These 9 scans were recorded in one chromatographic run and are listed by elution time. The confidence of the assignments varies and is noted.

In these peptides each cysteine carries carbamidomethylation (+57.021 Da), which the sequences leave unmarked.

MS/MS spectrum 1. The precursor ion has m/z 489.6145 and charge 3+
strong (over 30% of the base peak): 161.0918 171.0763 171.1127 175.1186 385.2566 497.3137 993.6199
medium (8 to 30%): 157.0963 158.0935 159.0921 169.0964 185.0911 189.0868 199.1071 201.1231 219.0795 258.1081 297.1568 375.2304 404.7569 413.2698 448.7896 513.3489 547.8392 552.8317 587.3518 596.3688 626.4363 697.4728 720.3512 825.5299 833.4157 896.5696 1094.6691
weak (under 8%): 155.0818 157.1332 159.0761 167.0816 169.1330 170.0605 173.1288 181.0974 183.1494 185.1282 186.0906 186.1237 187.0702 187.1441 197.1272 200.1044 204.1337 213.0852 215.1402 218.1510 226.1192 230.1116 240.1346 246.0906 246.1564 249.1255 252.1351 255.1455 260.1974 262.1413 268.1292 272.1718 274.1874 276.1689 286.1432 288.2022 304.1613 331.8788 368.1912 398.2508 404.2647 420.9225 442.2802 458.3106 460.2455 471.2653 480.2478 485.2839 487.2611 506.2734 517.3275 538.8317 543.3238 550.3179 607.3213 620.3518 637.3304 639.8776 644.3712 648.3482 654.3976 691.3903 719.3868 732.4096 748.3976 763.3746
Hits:
* STSPTPAQALKPLR, probability 0.99
Mods: none | Calculated monoisotopic mass: 1465.8253 Da | Share of listed intensity explained: 64% | Order not fixed by the main ion series: S1-T2
Fragment matches:
- SP-CO internal, 157.0963
- AL-CO internal, 157.1332
- y(1)-NH3, 158.0935
- a(2), 161.0918
- SP-H2O internal, 167.0816
- PA internal, 169.0964
- b(2)-H2O, 171.0763
- PT-CO internal, 171.1127
- y(1), 175.1186
- PT-H2O internal, 181.0974
- SP internal, 185.0911
- AL internal, 185.1282
- b(2), 189.0868
- PT internal, 199.1071
- AQ internal, 200.1044
- b(3)-H2O, 258.1081
- y(2), 288.2022
- PAQ internal, 297.1568
- PAQA internal, 368.1912
- y(3), 385.2566
- y(7)-NH3++, 404.7569
- y(7)++, 413.2698
- y(8)++, 448.7896
- y(9)++, 497.3137
- y(4), 513.3489
- y(10)-H2O++, 538.8317
- y(10)++, 547.8392
- y(11)++, 596.3688
- y(5), 626.4363
- y(12)++, 639.8776
- y(6), 697.4728
- y(7), 825.5299
- y(8), 896.5696
- y(9), 993.6199
- y(10), 1094.6691

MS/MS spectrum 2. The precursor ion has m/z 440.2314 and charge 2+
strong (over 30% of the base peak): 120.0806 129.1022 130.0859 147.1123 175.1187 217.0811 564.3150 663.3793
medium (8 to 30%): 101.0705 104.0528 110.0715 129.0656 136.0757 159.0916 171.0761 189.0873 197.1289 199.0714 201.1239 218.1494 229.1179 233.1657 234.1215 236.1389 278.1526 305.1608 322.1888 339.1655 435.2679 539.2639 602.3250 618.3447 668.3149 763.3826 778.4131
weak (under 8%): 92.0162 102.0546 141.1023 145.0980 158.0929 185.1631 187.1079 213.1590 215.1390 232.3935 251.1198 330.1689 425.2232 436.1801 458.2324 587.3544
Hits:
* TDVEIFR, probability 0.99
Mods: none | Calculated monoisotopic mass: 878.4498 Da | Share of listed intensity explained: 45% | Order not fixed by the main ion series: none
Fragment matches:
- immonium E, 102.0546
- immonium F, 120.0806
- y(1)-NH3, 158.0929
- y(1), 175.1187
- a(2), 189.0873
- b(2)-H2O, 199.0714
- VE-CO internal, 201.1239
- b(2), 217.0811
- VE internal, 229.1179
- y(2)-NH3, 305.1608
- y(2), 322.1888
- y(3), 435.2679
- y(4), 564.3150
- y(5), 663.3793
- y(6), 778.4131

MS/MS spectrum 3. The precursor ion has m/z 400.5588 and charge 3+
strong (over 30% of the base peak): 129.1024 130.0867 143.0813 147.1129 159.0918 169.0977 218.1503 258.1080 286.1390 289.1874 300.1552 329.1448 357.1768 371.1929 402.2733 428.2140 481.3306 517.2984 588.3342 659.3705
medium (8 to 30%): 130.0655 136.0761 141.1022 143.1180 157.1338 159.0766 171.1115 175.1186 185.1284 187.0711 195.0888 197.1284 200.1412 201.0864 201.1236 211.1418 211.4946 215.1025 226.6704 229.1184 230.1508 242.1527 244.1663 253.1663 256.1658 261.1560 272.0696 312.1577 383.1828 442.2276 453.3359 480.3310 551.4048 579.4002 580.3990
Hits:
* AAVDAIAADLAAK, probability 0.99
Mods: none | Calculated monoisotopic mass: 1198.6558 Da | Share of listed intensity explained: 50% | Order not fixed by the main ion series: none
Fragment matches:
- y(1)-H2O, 129.1024
- y(1)-NH3, 130.0867
- b(2), 143.0813
- y(1), 147.1129
- y(2)-H2O, 200.1412
- y(2)-NH3, 201.1236
- y(2), 218.1503
- b(3), 242.1527
- AIA internal, 256.1658
- AAD internal, 258.1080
- AVD internal, 286.1390
- y(3), 289.1874
- DAI internal, 300.1552
- b(4), 357.1768
- DAIA internal, 371.1929
- y(4), 402.2733
- b(5), 428.2140
- y(5), 517.2984
- y(6), 588.3342
- y(7), 659.3705

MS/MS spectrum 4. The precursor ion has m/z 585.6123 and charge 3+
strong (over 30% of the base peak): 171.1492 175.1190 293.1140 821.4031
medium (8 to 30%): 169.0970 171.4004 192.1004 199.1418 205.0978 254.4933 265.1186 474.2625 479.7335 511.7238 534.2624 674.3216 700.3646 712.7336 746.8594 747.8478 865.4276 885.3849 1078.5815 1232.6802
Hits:
* VVYELEHFGM[+15.9949]PFDR, probability 0.90
Mods: oxidation on M10 | Calculated monoisotopic mass: 1753.8134 Da | Share of listed intensity explained: 41% | Order not fixed by the main ion series: Y3-E6, F8-M10, P11-D13
Fragment matches:
- a(2), 171.1492
- y(1), 175.1190
- b(2), 199.1418
- y(8)++, 511.7238
- y(4), 534.2624
- y(6)-CH4SO, 674.3216
- y(7), 885.3849

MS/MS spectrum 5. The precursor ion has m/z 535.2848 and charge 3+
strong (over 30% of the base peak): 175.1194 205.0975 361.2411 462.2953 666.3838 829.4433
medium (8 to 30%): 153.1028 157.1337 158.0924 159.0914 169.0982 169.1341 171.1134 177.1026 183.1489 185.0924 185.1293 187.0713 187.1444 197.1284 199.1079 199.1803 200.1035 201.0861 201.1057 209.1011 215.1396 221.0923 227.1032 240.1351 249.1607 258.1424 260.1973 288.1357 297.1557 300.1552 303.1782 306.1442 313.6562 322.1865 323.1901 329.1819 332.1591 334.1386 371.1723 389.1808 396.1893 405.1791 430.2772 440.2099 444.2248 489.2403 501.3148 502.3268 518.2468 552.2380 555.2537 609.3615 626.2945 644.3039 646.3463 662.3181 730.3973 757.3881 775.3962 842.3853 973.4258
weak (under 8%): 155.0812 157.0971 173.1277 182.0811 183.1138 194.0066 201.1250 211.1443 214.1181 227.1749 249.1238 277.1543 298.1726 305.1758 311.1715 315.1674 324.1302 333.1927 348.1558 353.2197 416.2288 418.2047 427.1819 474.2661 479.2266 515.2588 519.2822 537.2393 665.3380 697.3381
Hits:
* EKGFEALYGFTTLK, probability 0.99
Mods: none | Calculated monoisotopic mass: 1602.8294 Da | Share of listed intensity explained: 37% | Order not fixed by the main ion series: E1-K2, F4-A6, L13-K14
Fragment matches:
- b(2)-H2O, 240.1351
- b(2), 258.1424
- y(2), 260.1973
- GFT-H2O internal, 288.1357
- b(3)-H2O, 297.1557
- GFT internal, 306.1442
- b(3), 315.1674
- KGF internal, 333.1927
- GFE internal, 334.1386
- FEA internal, 348.1558
- y(3), 361.2411
- GFEA internal, 405.1791
- b(4)-H2O, 444.2248
- y(4), 462.2953
- b(9)-H2O++, 489.2403
- y(5), 609.3615
- b(6)-H2O, 644.3039
- b(6), 662.3181
- y(12)-NH3++, 665.3380
- y(6), 666.3838
- b(7)-H2O, 757.3881
- b(7), 775.3962
- y(7), 829.4433

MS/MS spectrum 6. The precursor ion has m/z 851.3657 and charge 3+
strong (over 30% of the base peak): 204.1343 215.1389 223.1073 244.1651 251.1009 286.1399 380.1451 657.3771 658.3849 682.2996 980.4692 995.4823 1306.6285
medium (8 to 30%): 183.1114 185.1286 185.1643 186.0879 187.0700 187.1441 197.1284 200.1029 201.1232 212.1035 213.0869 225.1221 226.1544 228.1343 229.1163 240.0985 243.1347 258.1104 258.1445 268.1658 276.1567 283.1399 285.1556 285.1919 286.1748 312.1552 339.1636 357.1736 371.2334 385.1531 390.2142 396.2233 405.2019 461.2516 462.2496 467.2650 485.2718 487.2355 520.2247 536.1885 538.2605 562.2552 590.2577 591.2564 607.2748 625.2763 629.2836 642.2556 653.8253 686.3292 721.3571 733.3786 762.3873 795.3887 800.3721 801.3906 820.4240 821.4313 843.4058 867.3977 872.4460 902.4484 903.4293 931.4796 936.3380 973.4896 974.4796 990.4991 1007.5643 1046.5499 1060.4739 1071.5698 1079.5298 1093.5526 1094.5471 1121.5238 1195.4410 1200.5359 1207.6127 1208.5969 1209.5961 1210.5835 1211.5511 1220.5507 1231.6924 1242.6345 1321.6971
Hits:
* ELCEQM[+15.9949]EMQFMVGQIGGYEEK, probability 0.85
* ELCEQMEM[+15.9949]QFMVGQIGGYEEK, probability 0.10
Mods: oxidation on M6 | Calculated monoisotopic mass: 2551.0739 Da | Share of listed intensity explained: 19% | Order not fixed by the main ion series: E1-L2, C3-E7, M8-Q9, G13-Q14, G17-Y18, E20-K21
Fragment matches (best match):
- a(2), 215.1389
- b(2)-H2O, 225.1221
- b(2), 243.1347
- y(2)-H2O, 258.1445
- y(2), 276.1567
- b(3)-H2O, 385.1531
- y(3), 405.2019
- y(5)-H2O, 607.2748
- y(5), 625.2763
- b(5)-H2O, 642.2556
- y(6), 682.2996
- y(7), 795.3887
- y(14)-NH3++, 800.3721
- b(7), 936.3380
- y(9), 980.4692
- y(10), 1079.5298
- b(9), 1195.4410
- y(11), 1210.5835
Looks chimeric with: SYELNICYPVAWGK/2 at m/z 850.41, with y(2) 204.1343, b(2) 251.1009, b(3) 380.1451, y(3) 390.2142, y(4) 461.2516, y(6) 657.3771, y(9) 1093.5526

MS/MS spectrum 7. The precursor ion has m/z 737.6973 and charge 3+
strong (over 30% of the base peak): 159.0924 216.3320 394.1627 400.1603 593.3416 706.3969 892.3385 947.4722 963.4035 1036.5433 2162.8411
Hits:
* MKDEDWSAVIDTNLTAVFR, probability 0.60
Fragment matches:
- immonium W, 159.0924
- b(6)-H2O++, 394.1627
- y(5), 593.3416
- b(7), 892.3385
- b(8), 963.4035
- y(9), 1036.5433

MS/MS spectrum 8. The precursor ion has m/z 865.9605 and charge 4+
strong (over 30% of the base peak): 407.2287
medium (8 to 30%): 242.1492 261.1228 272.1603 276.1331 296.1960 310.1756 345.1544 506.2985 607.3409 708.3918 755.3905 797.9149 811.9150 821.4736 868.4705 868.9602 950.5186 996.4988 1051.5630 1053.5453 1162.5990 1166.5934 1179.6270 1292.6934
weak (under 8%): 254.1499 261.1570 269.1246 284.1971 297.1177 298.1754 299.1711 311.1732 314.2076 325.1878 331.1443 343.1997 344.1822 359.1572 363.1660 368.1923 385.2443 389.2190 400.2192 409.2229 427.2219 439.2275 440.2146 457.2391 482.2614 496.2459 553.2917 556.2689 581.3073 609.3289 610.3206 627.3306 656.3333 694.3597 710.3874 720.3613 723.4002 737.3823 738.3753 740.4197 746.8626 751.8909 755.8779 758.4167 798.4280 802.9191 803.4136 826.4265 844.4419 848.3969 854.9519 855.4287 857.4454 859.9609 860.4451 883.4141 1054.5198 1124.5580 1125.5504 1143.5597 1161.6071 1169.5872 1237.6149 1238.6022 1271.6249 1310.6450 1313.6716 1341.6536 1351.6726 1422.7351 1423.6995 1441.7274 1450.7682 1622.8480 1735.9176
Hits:
* LSLANAGIGSASHLCGLLFQSAIQTELTTVPYK, probability 0.99
Mods: only the fixed ones | Calculated monoisotopic mass: 3459.8072 Da | Share of listed intensity explained: 68% | Order not fixed by the main ion series: L1-L3, N5-I8, G9-H13, C15-G16, F19-Q20, S21-Q24, Y32-K33
Fragment matches:
- IQ internal, 242.1492
- SLA-H2O internal, 254.1499
- PY internal, 261.1228
- SLA internal, 272.1603
- FQ internal, 276.1331
- GLL internal, 284.1971
- b(3)-H2O, 296.1960
- TVP internal, 298.1754
- LAN internal, 299.1711
- y(2), 310.1756
- b(3), 314.2076
- IQT-H2O internal, 325.1878
- LCG internal, 331.1443
- IQT internal, 343.1997
- TEL internal, 344.1822
- FQS-H2O internal, 345.1544
- QTE internal, 359.1572
- FQS internal, 363.1660
- b(4), 385.2443
- y(3)-H2O, 389.2190
- QSAI internal, 400.2192
- y(3), 407.2287
- b(5)-NH3, 482.2614
- y(4), 506.2985
- b(6)-NH3, 553.2917
- b(13)-H2O++, 581.3073
- y(5), 607.3409
- b(7)-H2O, 609.3289
- b(7)-NH3, 610.3206
- y(6), 708.3918
- b(8)-NH3, 723.4002
- b(8), 740.4197
- b(16)-NH3++, 746.8626
- b(16)++, 755.3905
- b(17)-H2O++, 802.9191
- b(17)-NH3++, 803.4136
- b(17)++, 811.9150
- y(7), 821.4736
- y(15)-NH3++, 854.9519
- b(18)-NH3++, 859.9609
- b(18)++, 868.4705
- y(8), 950.5186
- y(9), 1051.5630
- b(13)-H2O, 1161.6071
- b(13)-NH3, 1162.5990
- b(13), 1179.6270
- b(14), 1292.6934
- y(13), 1450.7682
- b(17), 1622.8480
- b(18), 1735.9176

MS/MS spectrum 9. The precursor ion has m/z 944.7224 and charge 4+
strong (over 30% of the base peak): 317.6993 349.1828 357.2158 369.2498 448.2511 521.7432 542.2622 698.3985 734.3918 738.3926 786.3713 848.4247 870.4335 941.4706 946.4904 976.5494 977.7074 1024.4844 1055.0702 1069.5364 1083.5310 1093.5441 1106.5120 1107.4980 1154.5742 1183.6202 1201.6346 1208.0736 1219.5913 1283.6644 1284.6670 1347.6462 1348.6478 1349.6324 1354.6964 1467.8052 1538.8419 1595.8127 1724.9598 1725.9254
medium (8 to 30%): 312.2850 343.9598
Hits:
* LAALEGAEACM[+15.9949]ATASGM[+15.9949]SAILSVALATLQAGDHLVSSR, probability 0.90
Mods: oxidation on M11 and oxidation on M17 | Calculated monoisotopic mass: 3774.8590 Da | Share of listed intensity explained: 43% | Order not fixed by the main ion series: L1-L4, G6-M17, S18-L21, S22-V23, T27-L28, G31-D32, H33-L34, S36-R38
Fragment matches:
- y(3), 349.1828
- ALAT internal, 357.2158
- b(4), 369.2498
- y(4), 448.2511
- y(6), 698.3985
- y(14)++, 734.3918
- y(8), 870.4335
- y(9), 941.4706
- y(21)++, 1055.0702
- y(10), 1069.5364
- y(33)+++, 1093.5441
- y(12), 1283.6644
- y(12) iso1, 1284.6670
- y(13), 1354.6964
- y(14), 1467.8052
- y(15), 1538.8419
- y(17), 1724.9598

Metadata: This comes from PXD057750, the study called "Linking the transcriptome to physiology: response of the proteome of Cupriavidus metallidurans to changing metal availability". This one is from Cupriavidus metallidurans CH34. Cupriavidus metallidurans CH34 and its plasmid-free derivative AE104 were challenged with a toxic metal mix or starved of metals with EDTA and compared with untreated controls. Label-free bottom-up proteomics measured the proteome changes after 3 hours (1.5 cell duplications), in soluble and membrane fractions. Experimental condition: medium: Tris-buffered mineral salt medium with sodium gluconate. Proteolytic enzyme: trypsin. How were the spectra acquired? On Orbitrap Exploris 480, using HCD.